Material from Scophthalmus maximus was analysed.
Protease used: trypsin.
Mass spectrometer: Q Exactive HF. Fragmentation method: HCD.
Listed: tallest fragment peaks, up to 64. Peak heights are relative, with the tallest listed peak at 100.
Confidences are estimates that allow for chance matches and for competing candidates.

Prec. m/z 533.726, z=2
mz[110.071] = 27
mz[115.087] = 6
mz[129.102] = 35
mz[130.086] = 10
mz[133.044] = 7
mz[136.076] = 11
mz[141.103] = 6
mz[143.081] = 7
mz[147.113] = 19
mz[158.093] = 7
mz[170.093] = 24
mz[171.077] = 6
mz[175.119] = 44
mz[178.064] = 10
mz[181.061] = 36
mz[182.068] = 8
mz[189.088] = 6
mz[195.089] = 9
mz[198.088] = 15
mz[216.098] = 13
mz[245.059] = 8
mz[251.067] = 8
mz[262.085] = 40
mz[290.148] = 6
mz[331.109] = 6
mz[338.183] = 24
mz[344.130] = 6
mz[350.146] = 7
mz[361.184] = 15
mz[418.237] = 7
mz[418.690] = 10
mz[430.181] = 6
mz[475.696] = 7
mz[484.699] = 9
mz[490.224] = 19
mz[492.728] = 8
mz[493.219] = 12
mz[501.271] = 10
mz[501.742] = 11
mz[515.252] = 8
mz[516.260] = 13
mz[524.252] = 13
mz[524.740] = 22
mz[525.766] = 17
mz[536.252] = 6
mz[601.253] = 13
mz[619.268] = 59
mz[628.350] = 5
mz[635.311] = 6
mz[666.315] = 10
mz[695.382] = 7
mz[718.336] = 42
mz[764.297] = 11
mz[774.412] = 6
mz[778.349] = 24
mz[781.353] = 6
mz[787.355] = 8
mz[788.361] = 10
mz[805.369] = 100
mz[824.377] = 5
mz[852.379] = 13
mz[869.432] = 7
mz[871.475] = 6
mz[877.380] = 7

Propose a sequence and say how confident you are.
NM[Oxidation]SVEEADR (prob. 0.99)

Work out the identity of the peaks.
158.09: y(1)-NH3+, 175.12: y(1)+, 198.09: b(2)-CH4SO+, 245.06: b(2)-NH3+, 262.09: b(2)+, 290.15: y(2)+, 331.11: b(3)-H2O+, 361.18: y(3)+, 490.22: y(4)+, 601.25: y(5)-H2O+, 619.27: y(5)+, 718.34: y(6)+, 787.36: y(7)-H2O+, 805.37: y(7)+

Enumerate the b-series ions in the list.
b2.